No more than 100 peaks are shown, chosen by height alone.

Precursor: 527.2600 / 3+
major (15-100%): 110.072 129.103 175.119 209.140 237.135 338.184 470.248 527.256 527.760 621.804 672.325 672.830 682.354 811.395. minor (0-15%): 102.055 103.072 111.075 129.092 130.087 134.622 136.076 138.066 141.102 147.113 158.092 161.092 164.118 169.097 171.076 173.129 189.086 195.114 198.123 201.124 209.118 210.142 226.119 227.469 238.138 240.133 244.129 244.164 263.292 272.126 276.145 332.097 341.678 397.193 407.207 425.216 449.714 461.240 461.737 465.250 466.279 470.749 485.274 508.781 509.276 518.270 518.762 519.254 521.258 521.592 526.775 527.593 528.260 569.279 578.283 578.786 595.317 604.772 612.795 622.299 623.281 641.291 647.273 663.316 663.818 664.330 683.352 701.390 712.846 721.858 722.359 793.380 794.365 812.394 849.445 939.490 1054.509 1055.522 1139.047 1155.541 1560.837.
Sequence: HVTSTN(deam)KESEKYR, near certain
Modifications: deamidation on N6
Molecular formula: C66H106N20O25
Calculated monoisotopic mass: 1578.7638 Da
Share of listed intensity explained: 72%
Backbone bonds with an ion: 12 of 12
Stretches of unproven order: none
Peak labels:
imm. E 102.055
imm. H 110.072
imm. H+i 111.075
imm. Y 136.076
y1-NH3 158.092
TS-CO internal 161.092
TS-H2O internal 171.076
VT-CO internal 173.129
y1 175.119
TS internal 189.086
VT internal 201.124
a2 209.140
a2+i 210.142
b2 237.135
b2+i 238.138
N(deam)K internal 244.129
b3 338.184
y5^2 341.678
y6-H2O^2 397.193
b4-H2O 407.207
b4 425.216
b8^2 449.714
y7-H2O^2 461.240
y7-H2O^2+i 461.737
y3 466.279
y7^2 470.248
y7^2+i 470.749
y8-H2O^2 518.762
y8-NH3^2 519.254
precursor-H2O^3 521.258
precursor-NH3^3 521.592
y9-H2O^2 569.279
y9^2 578.283
y9^2+i 578.786
y4 595.317
b11-H2O^2 612.795
b11^2 621.804
b6-H2O 623.281
b6 641.291
y11-H2O^2 663.316
y11-H2O^2+i 663.818
y5-H2O 664.330
y11^2 672.325
y11^2+i 672.830
y5 682.354
y5+i 683.352
y12-H2O^2 712.846
y12^2 721.858
y12^2+i 722.359
y6-H2O 793.380
y6-NH3 794.365
y6 811.395
y6+i 812.394
y7 939.490
y8 1054.509

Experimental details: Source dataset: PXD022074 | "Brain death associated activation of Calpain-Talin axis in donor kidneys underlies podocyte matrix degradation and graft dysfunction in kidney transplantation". Sample organism: Homo sapiens. The sample: run type: fraction series; material: kidney cortex biopsy, pooled; fraction: gel slice 12. Protease used: trypsin. Spectra from Q Exactive HF.